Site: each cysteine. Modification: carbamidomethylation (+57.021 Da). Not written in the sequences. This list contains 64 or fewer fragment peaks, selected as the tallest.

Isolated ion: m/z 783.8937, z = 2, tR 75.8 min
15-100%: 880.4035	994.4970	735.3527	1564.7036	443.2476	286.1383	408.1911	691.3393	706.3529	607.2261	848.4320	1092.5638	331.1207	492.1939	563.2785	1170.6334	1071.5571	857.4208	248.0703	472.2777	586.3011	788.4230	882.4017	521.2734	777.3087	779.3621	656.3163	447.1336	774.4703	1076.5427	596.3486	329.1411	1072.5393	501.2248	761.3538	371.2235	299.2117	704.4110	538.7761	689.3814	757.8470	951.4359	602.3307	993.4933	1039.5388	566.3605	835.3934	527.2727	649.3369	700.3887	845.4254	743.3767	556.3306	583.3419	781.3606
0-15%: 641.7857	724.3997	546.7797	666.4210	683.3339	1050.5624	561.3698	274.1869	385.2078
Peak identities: {"408.19": "y3 +CTK", "521.27": "y4 +L", "779.36": "y6 +EE", "880.40": "y7 +T", "993.49": "y8 +L", "1092.56": "y9 +V", "546.78": "y9^2", "788.42": "b7", "761.35": "y6-18"}
Peptide matches:
#1 IMTEVLTEELCTK (confidence 0.99)
Monoisotopic mass: 1565.7681 Da
Error: +3.0 ppm
Intensity explained: 19%
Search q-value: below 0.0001
Species: Schizosaccharomyces pombe
Residues the ladder does not order: I1-E4, C11-K13
Probable second peptide in the scan: SCMLDLIQTTEEK, charge 2, m/z 784.37; its peaks: b2 248.07, b4 492.19, b5 607.23, y6 735.35, y7 848.43, y9 1076.54

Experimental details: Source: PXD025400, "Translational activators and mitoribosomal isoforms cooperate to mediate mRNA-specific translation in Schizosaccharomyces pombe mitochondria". In terms of species, the sample is from Schizosaccharomyces pombe 927. Conditions of this sample: material: mitochondria; extract: anti-cMyc immunoprecipitate. Protease for the digest: trypsin. Data were collected on timsTOF Pro.